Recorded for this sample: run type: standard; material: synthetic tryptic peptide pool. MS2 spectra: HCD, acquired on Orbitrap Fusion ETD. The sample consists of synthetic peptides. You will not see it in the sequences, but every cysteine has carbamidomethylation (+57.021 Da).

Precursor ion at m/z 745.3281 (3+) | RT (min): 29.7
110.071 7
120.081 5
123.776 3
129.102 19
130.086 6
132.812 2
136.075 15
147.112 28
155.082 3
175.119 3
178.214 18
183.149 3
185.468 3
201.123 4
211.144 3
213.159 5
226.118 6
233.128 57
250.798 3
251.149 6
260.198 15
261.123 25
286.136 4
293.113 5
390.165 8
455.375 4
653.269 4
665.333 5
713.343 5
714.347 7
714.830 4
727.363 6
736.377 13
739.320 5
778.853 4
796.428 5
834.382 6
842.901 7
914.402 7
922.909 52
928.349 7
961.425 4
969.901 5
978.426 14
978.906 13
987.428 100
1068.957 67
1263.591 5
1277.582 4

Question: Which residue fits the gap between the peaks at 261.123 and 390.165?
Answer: For a gap of 129.042, the match is glutamate (E), with residue mass 129.043.

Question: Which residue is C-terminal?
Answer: Lysine, i.e. K.

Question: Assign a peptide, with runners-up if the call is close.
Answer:
#1 PYECQECGERFICGSTLK - 99%

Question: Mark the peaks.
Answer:
120.081 → imm F
129.102 → y1-H2O+
130.086 → y1-NH3+
136.075 → imm Y
147.112 → y1+
233.128 → a2+
260.198 → y2+
261.123 → b2+
293.113 → int YE
390.165 → b3+
665.333 → y6+
714.347 → y12++
739.320 → prec-H2O+++
778.853 → y13++
834.382 → y14-NH3++
842.901 → y14++
914.402 → y15-NH3++
922.909 → y15++
928.349 → b15-H2O++
978.426 → y16-H2O++
987.428 → y16++
1068.957 → y17++

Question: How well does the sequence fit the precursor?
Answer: Theoretical m/z 745.3273; mass error +1.0 ppm.

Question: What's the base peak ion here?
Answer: Ion y16++ is the peak at m/z 987.428: the last 16 residues (ECQECGERFICGSTLK), charge 2+.